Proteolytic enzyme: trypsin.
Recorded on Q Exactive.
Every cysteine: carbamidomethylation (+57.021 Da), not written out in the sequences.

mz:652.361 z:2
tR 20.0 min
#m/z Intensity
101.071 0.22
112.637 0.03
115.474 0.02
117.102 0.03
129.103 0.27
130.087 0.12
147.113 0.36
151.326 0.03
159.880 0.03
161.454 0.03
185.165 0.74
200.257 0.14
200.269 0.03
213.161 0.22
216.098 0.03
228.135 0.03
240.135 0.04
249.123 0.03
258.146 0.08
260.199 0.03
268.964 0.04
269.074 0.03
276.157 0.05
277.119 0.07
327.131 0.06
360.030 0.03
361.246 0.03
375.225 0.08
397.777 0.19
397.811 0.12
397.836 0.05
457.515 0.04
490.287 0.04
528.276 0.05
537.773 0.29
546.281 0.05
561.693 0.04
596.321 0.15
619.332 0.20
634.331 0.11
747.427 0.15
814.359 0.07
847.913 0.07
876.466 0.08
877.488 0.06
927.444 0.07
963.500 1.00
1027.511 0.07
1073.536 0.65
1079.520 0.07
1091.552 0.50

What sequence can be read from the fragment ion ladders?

The precursor, m/z 652.361 with charge state 2+, has neutral mass 1302.707 Da.

Reading from the C-terminal end, the y series starts at water plus a proton (19.018):
y1 147.113: +128.095 = K
y2 260.199: +113.086 = L/I
y3 361.246: +101.047 = T
y4 490.287: +129.041 = E
y5 619.332: +129.045 = E
y6 747.427: +128.095 = K
y7 876.466: +129.039 = E
y8 963.500: +87.034 = S
y9 1091.552: +128.052 = Q
Subtracting the last y ion from MH+: 212.16 = a mass that would fit L/I + V

Together the steps give [gap 212.16]QSEKEETLK, with each open stretch written as its mass. Leu and Ile weigh the same, so both are written L.

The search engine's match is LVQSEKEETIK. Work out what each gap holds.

212.16 = LV (calculated 212.152)
Its calculated mass is 1302.703 Da, and the precursor gives 1302.707.

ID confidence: 99%
Fragment matches: 101.071 = imm Q; 129.103 = y1-H2O; 130.087 = y1-NH3; 147.113 = y1; 185.165 = a2; 213.161 = b2; 216.098 = int(QS); 228.135 = int(VQ); 240.135 = int(EK-H2O); 258.146 = int(EK); 260.199 = y2; 361.246 = y3; 490.287 = y4; 537.773 = y9-NH3 2+; 546.281 = y9 2+; 619.332 = y5; 747.427 = y6; 876.466 = y7; 963.500 = y8; 1027.511 = b9-NH3; 1073.536 = y9-H2O; 1091.552 = y9